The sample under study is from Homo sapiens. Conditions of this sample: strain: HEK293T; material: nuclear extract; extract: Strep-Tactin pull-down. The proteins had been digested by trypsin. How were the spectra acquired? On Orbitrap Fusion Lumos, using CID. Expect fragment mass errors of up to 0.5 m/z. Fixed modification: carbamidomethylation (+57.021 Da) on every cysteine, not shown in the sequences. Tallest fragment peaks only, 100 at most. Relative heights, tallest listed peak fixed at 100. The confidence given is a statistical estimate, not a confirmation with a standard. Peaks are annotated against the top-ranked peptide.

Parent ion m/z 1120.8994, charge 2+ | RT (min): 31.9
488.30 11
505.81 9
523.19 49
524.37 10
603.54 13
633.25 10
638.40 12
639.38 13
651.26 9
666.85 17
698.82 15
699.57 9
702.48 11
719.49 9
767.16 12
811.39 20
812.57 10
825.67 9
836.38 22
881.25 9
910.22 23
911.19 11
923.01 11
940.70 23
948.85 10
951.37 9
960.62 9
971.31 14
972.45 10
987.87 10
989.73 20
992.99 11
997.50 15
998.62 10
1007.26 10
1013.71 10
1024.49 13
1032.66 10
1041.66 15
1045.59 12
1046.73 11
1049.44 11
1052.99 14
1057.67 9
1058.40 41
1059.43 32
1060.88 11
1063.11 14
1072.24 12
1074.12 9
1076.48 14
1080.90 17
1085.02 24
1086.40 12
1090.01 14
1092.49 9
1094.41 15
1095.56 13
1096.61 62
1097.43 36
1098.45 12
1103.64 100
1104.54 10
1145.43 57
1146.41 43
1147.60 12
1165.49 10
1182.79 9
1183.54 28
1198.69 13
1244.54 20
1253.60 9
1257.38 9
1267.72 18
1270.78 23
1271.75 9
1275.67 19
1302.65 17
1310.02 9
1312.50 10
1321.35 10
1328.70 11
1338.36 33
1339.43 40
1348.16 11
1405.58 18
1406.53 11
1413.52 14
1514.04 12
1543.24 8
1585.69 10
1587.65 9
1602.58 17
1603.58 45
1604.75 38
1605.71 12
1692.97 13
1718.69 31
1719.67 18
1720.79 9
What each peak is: 523.19 [y_4], 524.37 [y_4+i], 633.25 [y_5-18], 639.38 [b_5], 651.26 [y_5], 811.39 [y_6], 812.57 [y_6+i], 971.31 [y_7], 972.45 [y_7+i], 997.50 [b_8], 998.62 [b_8+i], 1058.40 [y_8], 1059.43 [y_8+i], 1096.61 [b_9], 1097.43 [b_9+i], 1145.43 [y_9], 1146.41 [y_9+i], 1165.49 [b_10-18], 1183.54 [b_10], 1244.54 [y_10], 1253.60 [b_11-17], 1602.58 [y_13], 1718.69 [b_14], 1719.67 [b_14+i]
Possible peptides:
- TTCFQ[+0.9840]PTCVSSCCQPSCC 75%
- something unlisted 25%
Observed mass: 2239.784 Da